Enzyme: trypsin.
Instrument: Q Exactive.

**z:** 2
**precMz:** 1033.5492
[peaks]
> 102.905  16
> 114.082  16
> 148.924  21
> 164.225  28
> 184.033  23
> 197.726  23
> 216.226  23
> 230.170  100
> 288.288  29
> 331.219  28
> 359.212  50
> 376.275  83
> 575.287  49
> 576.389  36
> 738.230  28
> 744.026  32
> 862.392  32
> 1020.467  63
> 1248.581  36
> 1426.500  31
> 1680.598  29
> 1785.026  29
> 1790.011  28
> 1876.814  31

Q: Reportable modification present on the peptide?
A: Reportable modification: yes; a TMT 6/10/11-plex tag on the N-terminus and a TMT 6/10/11-plex tag on K15.

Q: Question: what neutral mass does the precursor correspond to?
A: 2065.084 Da, which is the difference m/z − 1.00728 multiplied by 2.

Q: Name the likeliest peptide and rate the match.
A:
#1 [+229.1629]-ETDGTEGTVEIETVK[+229.1629], probability 0.99

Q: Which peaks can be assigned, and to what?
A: 230.17 is intact tag; 331.22 is a1; 359.21 is b1; 376.28 is y1; 575.29 is b3; 576.39 is y3; 862.39 is b6; 1020.47 is b8; 1248.58 is b10